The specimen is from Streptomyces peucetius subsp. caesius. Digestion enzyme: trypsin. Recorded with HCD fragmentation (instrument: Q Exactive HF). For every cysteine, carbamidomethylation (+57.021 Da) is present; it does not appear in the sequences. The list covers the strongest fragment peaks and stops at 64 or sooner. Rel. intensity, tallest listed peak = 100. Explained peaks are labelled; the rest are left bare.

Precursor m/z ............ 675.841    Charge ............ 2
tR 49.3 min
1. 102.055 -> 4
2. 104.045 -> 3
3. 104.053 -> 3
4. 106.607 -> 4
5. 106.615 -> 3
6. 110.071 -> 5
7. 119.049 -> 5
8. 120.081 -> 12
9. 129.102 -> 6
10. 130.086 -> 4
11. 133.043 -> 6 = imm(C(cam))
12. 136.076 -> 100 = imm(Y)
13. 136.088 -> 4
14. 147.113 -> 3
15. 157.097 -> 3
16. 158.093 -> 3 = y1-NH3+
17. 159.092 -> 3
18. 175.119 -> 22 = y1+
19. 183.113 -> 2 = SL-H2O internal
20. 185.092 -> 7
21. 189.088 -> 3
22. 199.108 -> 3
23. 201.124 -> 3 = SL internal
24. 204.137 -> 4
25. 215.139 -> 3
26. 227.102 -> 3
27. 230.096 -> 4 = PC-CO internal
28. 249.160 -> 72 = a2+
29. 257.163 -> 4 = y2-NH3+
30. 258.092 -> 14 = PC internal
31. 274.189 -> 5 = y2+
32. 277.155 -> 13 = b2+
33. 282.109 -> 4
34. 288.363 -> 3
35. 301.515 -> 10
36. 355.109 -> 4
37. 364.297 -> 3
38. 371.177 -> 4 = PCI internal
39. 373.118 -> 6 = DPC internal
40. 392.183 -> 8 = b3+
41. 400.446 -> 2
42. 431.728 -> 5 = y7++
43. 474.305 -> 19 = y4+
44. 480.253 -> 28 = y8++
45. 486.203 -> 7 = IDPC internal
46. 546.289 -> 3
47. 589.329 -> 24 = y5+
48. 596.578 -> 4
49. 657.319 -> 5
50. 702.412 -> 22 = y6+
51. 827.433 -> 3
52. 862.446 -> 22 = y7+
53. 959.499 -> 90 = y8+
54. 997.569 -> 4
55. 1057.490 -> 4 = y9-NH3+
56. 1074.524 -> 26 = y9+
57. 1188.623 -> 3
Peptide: YIDPCIDSLVR
Confidence: 99%
Formula: C59H95N15O19S
Theoretical neutral mass: 1349.6649 Da
Share of listed intensity explained: 80%
Backbone bonds with an ion: 8 of 10
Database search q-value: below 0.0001